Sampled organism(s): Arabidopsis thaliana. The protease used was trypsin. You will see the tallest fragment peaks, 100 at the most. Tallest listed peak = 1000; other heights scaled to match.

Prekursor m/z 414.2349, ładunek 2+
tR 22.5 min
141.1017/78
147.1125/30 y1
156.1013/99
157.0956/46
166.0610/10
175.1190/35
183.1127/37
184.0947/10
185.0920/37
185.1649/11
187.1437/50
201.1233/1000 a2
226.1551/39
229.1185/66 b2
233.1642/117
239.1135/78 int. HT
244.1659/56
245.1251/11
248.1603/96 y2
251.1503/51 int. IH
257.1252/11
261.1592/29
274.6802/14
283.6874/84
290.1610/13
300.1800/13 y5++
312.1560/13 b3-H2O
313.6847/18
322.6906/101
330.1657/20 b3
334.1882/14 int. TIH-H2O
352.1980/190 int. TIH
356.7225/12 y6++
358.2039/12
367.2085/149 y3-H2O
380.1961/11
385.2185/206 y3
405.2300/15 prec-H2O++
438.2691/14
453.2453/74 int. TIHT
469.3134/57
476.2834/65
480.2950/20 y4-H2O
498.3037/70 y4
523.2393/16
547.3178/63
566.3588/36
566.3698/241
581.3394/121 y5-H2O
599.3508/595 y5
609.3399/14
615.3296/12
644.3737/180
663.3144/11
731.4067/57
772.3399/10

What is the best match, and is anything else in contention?
DITIHTK
How sure: firm, 98%

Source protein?
ATP-dependent Clp protease proteolytic subunit 2, mitochondrial (CLPP2, Q9FN42), residues 164 to 170 (shared; other genes: 1).

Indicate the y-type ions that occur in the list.
y1, y2, y3, y4, y5 and y6.